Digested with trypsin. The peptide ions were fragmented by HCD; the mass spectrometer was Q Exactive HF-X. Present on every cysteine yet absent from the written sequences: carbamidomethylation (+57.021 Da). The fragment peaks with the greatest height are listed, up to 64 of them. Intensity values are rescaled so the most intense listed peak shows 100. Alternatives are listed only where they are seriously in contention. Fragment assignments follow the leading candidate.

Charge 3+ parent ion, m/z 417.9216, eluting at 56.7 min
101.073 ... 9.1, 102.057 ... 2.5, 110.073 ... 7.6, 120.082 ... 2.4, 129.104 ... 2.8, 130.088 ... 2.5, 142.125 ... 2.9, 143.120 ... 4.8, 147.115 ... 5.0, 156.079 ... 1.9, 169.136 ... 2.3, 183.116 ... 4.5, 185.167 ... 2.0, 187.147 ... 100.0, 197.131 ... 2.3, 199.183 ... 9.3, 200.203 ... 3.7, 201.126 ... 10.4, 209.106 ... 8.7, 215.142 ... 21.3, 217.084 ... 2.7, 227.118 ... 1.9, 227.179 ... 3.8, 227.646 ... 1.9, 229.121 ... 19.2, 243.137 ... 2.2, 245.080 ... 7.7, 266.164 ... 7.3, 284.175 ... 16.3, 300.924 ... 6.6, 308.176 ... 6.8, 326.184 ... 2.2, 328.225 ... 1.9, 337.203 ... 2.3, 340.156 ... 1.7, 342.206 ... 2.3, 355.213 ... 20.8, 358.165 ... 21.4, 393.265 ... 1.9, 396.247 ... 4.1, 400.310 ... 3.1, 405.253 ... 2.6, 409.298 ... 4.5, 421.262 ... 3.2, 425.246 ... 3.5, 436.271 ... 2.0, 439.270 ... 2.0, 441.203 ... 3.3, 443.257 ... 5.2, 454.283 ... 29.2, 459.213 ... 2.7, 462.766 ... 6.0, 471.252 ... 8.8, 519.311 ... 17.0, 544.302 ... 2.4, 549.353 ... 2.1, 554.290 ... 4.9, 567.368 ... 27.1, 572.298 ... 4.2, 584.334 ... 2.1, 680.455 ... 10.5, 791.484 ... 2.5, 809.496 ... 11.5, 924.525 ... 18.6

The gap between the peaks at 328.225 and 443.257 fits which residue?
Here the gap is 115.032, a match for aspartate (D) with its residue mass of 115.027.

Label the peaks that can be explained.
187.147 = a2 | 454.283 = y4 | 567.368 = y5 | 358.165 = internal LDE | 215.142 = b2 | 355.213 = y3 | 229.121 = internal LD | 924.525 = y8 | 519.311 = y9++ | 284.175 = y2 | 809.496 = y7 | 680.455 = y6 | 201.126 = internal LD-CO | 199.183 = internal LL-CO | 471.252 = internal LLDE | 209.106 = internal AH | 245.080 = internal DE | 110.073 = imm(H) | 266.164 = y2-H2O | 308.176 = internal VAH | 462.766 = y8++ | 443.257 = b4 | 147.115 = y1 | 554.290 = b5-H2O | 572.298 = b5 | 396.247 = y7-H2O++ | 227.179 = internal LL | 425.246 = b4-H2O | 421.262 = internal LVAH | 129.104 = y1-H2O | 217.084 = internal DE-CO | 405.253 = y7++ | 791.484 = y7-H2O | 102.057 = imm(E) | 130.088 = y1-NH3 | 544.302 = a5 | 197.131 = b2-H2O | 337.203 = y3-H2O | 342.206 = internal LLD | 243.137 = internal EL | 436.271 = y4-H2O | 328.225 = b3 | 227.646 = y4++ | 340.156 = internal LDE-H2O

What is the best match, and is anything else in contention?
TLLDELLVAHK
Confidence: 99%

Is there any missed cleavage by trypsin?
No.

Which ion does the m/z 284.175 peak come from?
Assignment for m/z 284.175: y2, i.e. the last 2 residues (HK), charge 1+.

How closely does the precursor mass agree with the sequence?
The calculated m/z comes out at 417.9151, for an error of +15.6 ppm.